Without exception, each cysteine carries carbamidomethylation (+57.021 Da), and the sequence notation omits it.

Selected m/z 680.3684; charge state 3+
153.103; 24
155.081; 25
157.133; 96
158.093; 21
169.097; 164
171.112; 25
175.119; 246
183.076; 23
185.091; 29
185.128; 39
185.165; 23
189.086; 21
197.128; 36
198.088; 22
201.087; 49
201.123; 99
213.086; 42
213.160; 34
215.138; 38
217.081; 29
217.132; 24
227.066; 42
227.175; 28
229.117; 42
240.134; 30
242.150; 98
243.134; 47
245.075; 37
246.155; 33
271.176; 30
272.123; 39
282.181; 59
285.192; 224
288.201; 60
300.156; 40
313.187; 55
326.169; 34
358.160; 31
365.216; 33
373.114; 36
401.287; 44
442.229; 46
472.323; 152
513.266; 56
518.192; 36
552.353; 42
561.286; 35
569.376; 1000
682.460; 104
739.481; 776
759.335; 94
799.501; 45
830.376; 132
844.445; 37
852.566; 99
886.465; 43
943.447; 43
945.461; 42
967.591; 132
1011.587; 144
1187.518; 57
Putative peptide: AGLAEAMDALEDIGLPAIIR (99%)
Molecular formula: C89H151N23O29S | Bonds covered: 16 of 19 | Precursor neutral mass: 2038.083 Da
Assignments:
153.103; 24 "unknown"
155.081; 25 "unknown"
157.133; 96 "int(LA-CO)"
158.093; 21 "y1-NH3"
169.097; 164 "int(PA)"
171.112; 25 "int(GL)"
175.119; 246 "y1"
183.076; 23 "int(AE-H2O)"
185.091; 29 "unknown"
185.128; 39 "int(LA)"
185.165; 23 "unknown"
189.086; 21 "unknown"
197.128; 36 "unknown"
198.088; 22 "unknown"
201.087; 49 "int(AE)"
201.123; 99 "int(DI-CO)"
213.086; 42 "unknown"
213.160; 34 "unknown"
215.138; 38 "int(LE-CO)"
217.081; 29 "int(ED-CO)"
217.132; 24 "unknown"
227.066; 42 "int(ED-H2O)"
227.175; 28 "int(II)"
229.117; 42 "int(DI)"
240.134; 30 "unknown"
242.150; 98 "b3"
243.134; 47 "int(LE)"
245.075; 37 "int(ED)"
246.155; 33 "unknown"
271.176; 30 "y2-NH3"
272.123; 39 "int(AEA)"
282.181; 59 "int(LPA)"
285.192; 224 "y5++"
288.201; 60 "y2"
300.156; 40 "int(DAL)"
313.187; 55 "b4"
326.169; 34 "unknown"
358.160; 31 "int(LED)"
365.216; 33 "unknown"
373.114; 36 "unknown"
401.287; 44 "y3"
442.229; 46 "b5"
472.323; 152 "y4"
513.266; 56 "b6"
518.192; 36 "unknown"
552.353; 42 "y5-NH3"
561.286; 35 "unknown"
569.376; 1000 "y5"
682.460; 104 "y6"
739.481; 776 "y7"
759.335; 94 "b8"
799.501; 45 "unknown"
830.376; 132 "b9"
844.445; 37 "unknown"
852.566; 99 "y8"
886.465; 43 "unknown"
943.447; 43 "b10"
945.461; 42 "unknown"
967.591; 132 "y9"
1011.587; 144 "unknown"
1187.518; 57 "b12"

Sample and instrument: The study's record names Alteromonas macleodii and Ruegeria pomeroyi DSS-3. Experimental condition: strain: DSS-3; material: cells; medium: acetate. Digestion of the proteins employed trypsin. For these measurements the instrument was Orbitrap Fusion.